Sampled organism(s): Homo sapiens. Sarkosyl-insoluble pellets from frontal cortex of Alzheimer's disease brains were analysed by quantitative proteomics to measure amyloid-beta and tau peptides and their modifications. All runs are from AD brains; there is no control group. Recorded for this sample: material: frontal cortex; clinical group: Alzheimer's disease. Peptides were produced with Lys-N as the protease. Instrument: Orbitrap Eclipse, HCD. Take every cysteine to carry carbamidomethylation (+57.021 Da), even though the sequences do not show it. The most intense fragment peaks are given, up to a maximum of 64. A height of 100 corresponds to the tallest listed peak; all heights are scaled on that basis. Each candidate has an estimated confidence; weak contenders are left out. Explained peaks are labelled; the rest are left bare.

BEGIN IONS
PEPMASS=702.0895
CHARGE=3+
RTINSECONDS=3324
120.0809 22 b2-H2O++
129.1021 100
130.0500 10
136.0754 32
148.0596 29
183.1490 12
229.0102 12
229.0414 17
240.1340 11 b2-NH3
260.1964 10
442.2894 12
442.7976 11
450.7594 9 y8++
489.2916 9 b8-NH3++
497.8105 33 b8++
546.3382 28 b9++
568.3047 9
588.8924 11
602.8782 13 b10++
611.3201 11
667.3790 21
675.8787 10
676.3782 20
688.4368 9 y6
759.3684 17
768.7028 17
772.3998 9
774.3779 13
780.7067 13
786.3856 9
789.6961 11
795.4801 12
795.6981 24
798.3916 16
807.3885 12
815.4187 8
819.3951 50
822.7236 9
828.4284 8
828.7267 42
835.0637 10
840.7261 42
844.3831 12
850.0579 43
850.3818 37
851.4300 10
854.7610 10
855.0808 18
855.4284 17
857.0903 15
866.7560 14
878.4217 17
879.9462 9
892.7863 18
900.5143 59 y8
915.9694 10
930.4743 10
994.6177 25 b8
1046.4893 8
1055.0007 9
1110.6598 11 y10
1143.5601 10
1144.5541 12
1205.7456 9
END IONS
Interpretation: KQLRLINQPLPDLKNVKS
How sure: 0.60
Neutral mass: 2103.247 Da